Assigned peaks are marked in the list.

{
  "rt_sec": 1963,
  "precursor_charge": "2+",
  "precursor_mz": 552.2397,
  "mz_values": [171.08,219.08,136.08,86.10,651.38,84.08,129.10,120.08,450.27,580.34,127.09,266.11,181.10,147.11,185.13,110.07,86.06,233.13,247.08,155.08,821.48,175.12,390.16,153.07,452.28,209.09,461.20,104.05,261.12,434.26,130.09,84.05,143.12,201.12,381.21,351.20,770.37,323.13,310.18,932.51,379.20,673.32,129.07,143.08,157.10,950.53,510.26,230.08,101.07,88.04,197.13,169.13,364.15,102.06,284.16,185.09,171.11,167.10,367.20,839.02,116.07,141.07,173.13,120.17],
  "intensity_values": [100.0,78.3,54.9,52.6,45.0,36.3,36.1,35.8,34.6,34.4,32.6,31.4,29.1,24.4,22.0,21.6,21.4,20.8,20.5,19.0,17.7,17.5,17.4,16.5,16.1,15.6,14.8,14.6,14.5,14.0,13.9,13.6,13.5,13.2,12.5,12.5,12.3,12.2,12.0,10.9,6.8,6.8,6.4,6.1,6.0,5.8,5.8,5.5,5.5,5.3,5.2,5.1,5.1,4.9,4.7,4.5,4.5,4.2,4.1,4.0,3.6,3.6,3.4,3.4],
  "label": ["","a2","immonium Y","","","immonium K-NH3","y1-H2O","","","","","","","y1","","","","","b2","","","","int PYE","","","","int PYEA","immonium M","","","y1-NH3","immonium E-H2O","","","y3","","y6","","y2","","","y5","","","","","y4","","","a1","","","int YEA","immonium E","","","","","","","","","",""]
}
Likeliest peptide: DMSPYEAYK [confident]
Modifications: none
Formula: C49H70N10O17S
Theoretical neutral mass: 1102.4641 Da
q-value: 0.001
Protein: Envoplakin (EVPL, Q92817)
Residues: 1696-1704
Taxon: Homo sapiens
Measured neutral mass: 1102.465 Da
Order not shown by the fragments: D1-M2

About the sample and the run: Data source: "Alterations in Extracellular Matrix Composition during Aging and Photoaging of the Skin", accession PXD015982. Sample organism: Homo sapiens. Sample conditions: material: skin, inner arm (sun-protected). Proteolytic enzyme: trypsin. The mass spectrometer was LTQ Orbitrap Velos.